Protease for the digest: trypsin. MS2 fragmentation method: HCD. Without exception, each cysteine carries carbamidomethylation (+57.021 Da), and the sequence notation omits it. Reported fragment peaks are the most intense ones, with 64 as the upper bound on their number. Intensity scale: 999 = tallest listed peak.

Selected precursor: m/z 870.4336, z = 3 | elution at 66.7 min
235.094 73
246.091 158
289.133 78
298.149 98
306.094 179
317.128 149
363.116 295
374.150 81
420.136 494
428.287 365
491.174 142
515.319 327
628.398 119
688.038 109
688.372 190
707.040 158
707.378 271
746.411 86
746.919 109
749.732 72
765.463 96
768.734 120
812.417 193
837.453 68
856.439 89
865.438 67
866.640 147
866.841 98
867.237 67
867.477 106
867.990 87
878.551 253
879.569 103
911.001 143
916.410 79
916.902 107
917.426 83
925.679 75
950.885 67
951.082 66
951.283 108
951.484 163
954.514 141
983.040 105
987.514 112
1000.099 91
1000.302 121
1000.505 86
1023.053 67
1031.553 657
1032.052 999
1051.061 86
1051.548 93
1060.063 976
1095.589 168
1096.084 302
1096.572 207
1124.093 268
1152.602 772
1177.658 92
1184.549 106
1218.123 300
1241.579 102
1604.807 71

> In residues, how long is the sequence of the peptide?
Residue count: 26.

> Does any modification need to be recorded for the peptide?
Yes. To be listed: carbamylation on the N-terminus.

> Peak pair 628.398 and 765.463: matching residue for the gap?
The observed gap, 137.065, agrees with the residue mass of histidine (H), 137.059.

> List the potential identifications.
[Carbamyl]-MMGGAGPGSSLEARSPSDLHISPLAK
Reliability: very strong, 99%
Alternatives: none

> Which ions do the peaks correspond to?
y4 at 428.287, y5 at 515.319, y6 at 628.398, y7 at 765.463, y8 at 878.551, y11 at 1177.658, y14^2+ at 746.411, y16^2+ at 867.477, y17^2+ at 911.001, y18^2+ at 954.514, y20^2+ at 1031.553, y21^2+ at 1060.063, y22^2+ at 1095.589, y23^2+ at 1124.093, y23^3+ at 749.732, y24^2+ at 1152.602, y24^3+ at 768.734, y25^2+ at 1218.123, y25^3+ at 812.417, b2 at 306.094, b3 at 363.116, b4 at 420.136, b5 at 491.174, y21-H2O^2+ at 1051.061, y21-NH3^2+ at 1051.548, internal MGG at 246.091, internal MGGA at 317.128, y20^2+ isotope at 1032.052, y22^2+ isotope at 1096.084